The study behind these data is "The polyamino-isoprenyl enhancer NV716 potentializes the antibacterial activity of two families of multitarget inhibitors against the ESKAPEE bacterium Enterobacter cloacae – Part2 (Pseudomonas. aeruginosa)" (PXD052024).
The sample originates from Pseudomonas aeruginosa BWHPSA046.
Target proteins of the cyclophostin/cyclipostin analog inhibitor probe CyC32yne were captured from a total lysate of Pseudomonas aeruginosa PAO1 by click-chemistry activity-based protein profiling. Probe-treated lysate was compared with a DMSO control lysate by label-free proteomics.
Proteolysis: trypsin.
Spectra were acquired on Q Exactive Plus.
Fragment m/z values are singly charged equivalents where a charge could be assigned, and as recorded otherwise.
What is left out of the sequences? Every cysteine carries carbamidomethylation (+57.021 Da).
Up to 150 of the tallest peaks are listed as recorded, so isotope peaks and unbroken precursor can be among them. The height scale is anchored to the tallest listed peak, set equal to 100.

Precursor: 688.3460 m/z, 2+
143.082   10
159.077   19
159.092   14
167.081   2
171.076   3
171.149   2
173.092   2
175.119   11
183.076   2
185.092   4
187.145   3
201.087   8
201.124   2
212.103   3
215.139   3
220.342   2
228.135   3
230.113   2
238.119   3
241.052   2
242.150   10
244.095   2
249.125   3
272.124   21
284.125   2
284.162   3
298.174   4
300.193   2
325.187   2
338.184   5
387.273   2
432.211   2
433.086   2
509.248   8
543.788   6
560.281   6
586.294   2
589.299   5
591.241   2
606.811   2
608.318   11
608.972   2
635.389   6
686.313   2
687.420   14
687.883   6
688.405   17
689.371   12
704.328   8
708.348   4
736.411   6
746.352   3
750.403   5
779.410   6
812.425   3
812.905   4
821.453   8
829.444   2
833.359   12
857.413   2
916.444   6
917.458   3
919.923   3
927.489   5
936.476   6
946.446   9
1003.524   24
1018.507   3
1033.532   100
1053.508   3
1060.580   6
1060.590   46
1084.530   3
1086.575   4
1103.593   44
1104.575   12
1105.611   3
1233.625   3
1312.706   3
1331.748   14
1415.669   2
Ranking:
1) AAEAPDADALLYR - 99%
Modifications: none
Theoretical neutral mass: 1374.6779 Da
Precursor mass error: -0.4 ppm
Share of listed intensity explained: 32%
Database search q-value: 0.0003
From protein: Pyochelin synthetase PchE (pchE, G3XCV2)
Position in protein: 564-576
Taxon: Pseudomonas aeruginosa
Precursor neutral mass: 1374.677 Da
What each peak is: 143.082: b2, 175.119: y1, 272.124: b3, 284.125: internal-APD, 338.184: y2, 543.788: y10-18^2, 635.389: y5, 750.403: y6, 821.453: y7, 936.476: y8, 1033.532: y9, 1086.575: y10-18, 1104.575: y10, 1233.625: y11